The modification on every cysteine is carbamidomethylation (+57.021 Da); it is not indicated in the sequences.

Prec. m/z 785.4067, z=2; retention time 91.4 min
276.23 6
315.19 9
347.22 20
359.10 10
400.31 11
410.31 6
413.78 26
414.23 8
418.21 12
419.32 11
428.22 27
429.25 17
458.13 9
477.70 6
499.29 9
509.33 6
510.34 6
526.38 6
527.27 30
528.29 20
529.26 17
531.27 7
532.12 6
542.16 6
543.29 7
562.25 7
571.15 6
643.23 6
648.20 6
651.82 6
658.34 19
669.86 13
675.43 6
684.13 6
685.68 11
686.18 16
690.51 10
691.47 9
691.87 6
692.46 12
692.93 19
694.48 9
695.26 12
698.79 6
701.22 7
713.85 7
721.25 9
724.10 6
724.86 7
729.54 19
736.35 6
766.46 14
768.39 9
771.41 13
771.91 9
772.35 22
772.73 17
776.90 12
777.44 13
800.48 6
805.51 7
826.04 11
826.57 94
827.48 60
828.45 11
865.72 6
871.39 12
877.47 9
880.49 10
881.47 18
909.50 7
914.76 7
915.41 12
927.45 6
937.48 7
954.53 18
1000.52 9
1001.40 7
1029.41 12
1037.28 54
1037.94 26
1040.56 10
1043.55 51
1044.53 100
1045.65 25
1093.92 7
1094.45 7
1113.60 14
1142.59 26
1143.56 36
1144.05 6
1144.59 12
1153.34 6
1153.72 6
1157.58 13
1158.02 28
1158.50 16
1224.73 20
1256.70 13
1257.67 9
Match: VSQLVYDAYLAAEK, probability 90%
Modified residues: none
Chemical formula: C72H112N16O23
Calculated mass: 1568.8086 Da
Mass error: -6.2 ppm
Share of listed intensity explained: 18%
Backbone bonds with an ion: 11 of 13
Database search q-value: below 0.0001
Protein match: Heterokaryon incompatibility domain-containing protein (AB1Y20_018942, A0AB34JPV5)
Position in protein: 431-444
Observed mass: 1568.799 Da
Annotation: 276.23 y2; 315.19 b3; 347.22 y3; 400.31 a4; 410.31 b4-18; 418.21 y4; 428.22 b4; 499.29 a5; 509.33 b5-18; 527.27 b5; 531.27 y5; 690.51 b6; 692.46 y12^2; 694.48 y6; 805.51 b7; 880.49 y8; 1043.55 y9; 1142.59 y10

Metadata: Organism(s): Prymnesium parvum. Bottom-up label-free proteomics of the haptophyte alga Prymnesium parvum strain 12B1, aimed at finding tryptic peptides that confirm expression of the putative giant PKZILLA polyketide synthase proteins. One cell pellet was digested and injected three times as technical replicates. Conditions of this sample: strain: 12B1; material: lyophilized cell pellet; extract: tryptic peptides (urea/SDS lysate). The proteins underwent trypsin digestion. Tandem mass spectra were obtained on Orbitrap Fusion by means of CID fragmentation. Fragments were measured at unit resolution, so match them within 0.5 m/z.